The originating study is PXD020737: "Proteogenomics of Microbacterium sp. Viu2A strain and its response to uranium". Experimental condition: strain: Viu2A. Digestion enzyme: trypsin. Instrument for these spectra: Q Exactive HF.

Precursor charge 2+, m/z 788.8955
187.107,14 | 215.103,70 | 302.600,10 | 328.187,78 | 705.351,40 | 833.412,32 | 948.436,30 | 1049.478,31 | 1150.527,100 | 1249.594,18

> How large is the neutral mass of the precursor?
Neutral mass = 2 × (m/z − 1.00728) = 1575.776 Da.

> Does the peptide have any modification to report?
None to report.

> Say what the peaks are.
705.351 y7
833.412 y8
948.436 y9
1049.478 y10
1150.527 y11
1249.594 y12
215.103 b2
328.187 b3
187.107 a2

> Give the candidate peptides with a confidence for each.
1) DVLVTTDQPTTSGSR: near certain, 99%

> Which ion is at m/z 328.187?
The peak at m/z 328.187 comes from b3, that is, the first 3 residues (DVL), charge 1+.

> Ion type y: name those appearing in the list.
y7, y8, y9, y10, y11 and y12.

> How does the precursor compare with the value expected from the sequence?
With a calculated m/z of 788.8943, the error comes to +1.5 ppm.

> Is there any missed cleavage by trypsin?
No site was missed.